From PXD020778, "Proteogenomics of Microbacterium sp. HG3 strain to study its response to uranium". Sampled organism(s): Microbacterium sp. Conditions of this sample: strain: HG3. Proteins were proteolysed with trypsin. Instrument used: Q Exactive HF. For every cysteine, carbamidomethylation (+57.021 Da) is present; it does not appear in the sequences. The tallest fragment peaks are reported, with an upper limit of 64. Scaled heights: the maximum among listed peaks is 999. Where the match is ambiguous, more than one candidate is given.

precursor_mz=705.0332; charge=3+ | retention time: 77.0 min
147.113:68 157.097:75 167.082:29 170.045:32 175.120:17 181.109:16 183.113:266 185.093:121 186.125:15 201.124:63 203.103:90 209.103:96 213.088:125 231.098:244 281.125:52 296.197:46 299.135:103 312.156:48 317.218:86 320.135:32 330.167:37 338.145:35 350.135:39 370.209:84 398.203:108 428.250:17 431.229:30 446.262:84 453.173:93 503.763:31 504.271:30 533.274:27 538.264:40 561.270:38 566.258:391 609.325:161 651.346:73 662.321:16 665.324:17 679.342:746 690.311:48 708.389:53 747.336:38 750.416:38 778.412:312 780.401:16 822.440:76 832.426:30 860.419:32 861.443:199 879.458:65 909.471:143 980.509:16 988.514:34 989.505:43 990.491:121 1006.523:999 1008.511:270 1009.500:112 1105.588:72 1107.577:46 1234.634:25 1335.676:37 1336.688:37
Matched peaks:
147.113 → y1 +K
317.218 → y3 +GL
446.262 → y4 +E
609.325 → y5 +Y
708.389 → y6 +V
822.440 → y7 +N
909.471 → y8 +S
1006.523 → y9 +P
503.763 → y9^2
1105.588 → y10 +V
1234.634 → y11 +E
1335.676 → y12 +T
988.514 → y18^2
209.103 → b2 +HA
338.145 → b3 +E
453.173 → b4 +D
566.258 → b5 +L
679.342 → b6 +L
778.412 → b7 +V
879.458 → b8 +T
1008.511 → b9 +E
1107.577 → b10 +V
428.250 → y4-18
989.505 → y9-17
320.135 → b3-18
861.443 → b8-18
431.229 → b8-18^2
990.491 → b9-18
181.109 → a2
538.264 → a5
651.346 → a6
750.416 → a7
980.509 → a9
157.097 → int PS-28
167.082 → int PS-18
183.113 → int VT-18
185.093 → int PS
201.124 → int VT
203.103 → int TE-28
213.088 → int TE-18
231.098 → int TE
281.125 → int PSN-18
299.135 → int PSN
312.156 → int VTE-18
330.167 → int VTE
350.135 → int YEG
398.203 → int VPSN
561.270 → int PSNVY
690.311 → int PSNVYE
1336.688 → y12 isotope
ID: HAEDLLVTEVPSNVYEGLK (confidence 99%)
Chemical formula: C94H149N23O32
Theoretical neutral mass: 2112.0739 Da
Precursor error: +1.8 ppm
Backbone bonds with an ion: 17 of 18
Observed mass: 2112.078 Da
Order taken from the database: G17-L18